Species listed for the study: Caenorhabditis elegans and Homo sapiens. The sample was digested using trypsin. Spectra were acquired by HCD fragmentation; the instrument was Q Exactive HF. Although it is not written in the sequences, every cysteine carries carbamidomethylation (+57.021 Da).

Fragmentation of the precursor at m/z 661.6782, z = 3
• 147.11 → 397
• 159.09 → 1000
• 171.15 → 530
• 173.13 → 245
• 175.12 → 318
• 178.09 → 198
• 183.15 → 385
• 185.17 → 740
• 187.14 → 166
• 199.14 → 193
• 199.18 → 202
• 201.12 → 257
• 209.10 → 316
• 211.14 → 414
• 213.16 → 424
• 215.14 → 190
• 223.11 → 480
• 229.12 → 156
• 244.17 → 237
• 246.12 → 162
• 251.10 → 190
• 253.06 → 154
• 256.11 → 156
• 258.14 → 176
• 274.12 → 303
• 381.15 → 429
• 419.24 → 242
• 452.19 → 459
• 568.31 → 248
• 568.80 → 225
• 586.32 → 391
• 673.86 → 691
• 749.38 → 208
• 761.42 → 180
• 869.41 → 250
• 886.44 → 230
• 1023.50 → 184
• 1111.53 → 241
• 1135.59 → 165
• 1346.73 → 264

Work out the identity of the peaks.
y1 = 147.11 | y5 = 586.32 | y6 = 749.38 | y7 = 886.44 | y8 = 1023.50 | y9++ = 568.80 | y11 = 1346.73 | y11++ = 673.86 | b2 = 251.10 | y2-H2O = 258.14 | y5-H2O = 568.31 | a2 = 223.11 | int. PLIHHY = 761.42 | W immonium = 159.09

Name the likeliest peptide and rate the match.
YSWSIPLIHHYPNVEK
Conf.: almost certain, 99%

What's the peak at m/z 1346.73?
For m/z 1346.73, the assignment is y11: the last 11 residues (PLIHHYPNVEK), charge 1+.

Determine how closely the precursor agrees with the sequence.
With a calculated m/z of 661.6756, the error comes to +3.9 ppm.